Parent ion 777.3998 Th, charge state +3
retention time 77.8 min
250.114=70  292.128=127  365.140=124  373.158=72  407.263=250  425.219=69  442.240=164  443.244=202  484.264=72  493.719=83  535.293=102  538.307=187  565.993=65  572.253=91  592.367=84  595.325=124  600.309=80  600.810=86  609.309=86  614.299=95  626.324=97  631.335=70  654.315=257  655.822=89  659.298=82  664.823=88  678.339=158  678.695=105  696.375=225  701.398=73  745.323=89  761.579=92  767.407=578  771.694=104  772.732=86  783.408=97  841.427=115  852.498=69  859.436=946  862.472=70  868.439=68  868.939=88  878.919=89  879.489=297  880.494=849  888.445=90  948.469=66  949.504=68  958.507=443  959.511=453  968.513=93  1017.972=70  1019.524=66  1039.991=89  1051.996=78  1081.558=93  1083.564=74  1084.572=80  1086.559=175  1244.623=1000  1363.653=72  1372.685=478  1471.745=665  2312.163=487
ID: RGVEPDLLSNYQVYTGMIFK
Conf.: 99%
Next best: -
Modified residues: none
Formula: C106H164N26O31S
Calculated mass: 2329.1777 Da
Intensity explained: 69%
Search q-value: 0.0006
Observed mass: 2329.178 Da
Specificity: one end was not made by the enzyme
Annotated peaks: internal YQ = 292.128; y3 = 407.263; b4-NH3 = 425.219; b4 = 442.240; b9^2 = 484.264; y4 = 538.307; y5 = 595.325; b11-NH3^2 = 614.299; a6 = 626.324; b6 = 654.315; b12-NH3^2 = 678.339; y6 = 696.375; b7 = 767.407; y7-H2O = 841.427; a8 = 852.498; y7 = 859.436; b8-H2O = 862.472; b15^2 = 868.439; b15^2 M+1 = 868.939; b8 = 880.494; b16-NH3^2 = 888.445; b9-H2O = 949.504; y8 = 958.507; y8 M+1 = 959.511; b10 = 1081.558; y9 = 1086.559; b11 = 1244.623; y11 = 1363.653; b12 = 1372.685; b13 = 1471.745

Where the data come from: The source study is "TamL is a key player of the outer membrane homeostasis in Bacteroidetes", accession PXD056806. In terms of species, the sample is from Flavobacterium johnsoniae. The sample: medium: CYE medium. Cleaved with trypsin. The data come from timsTOF Pro.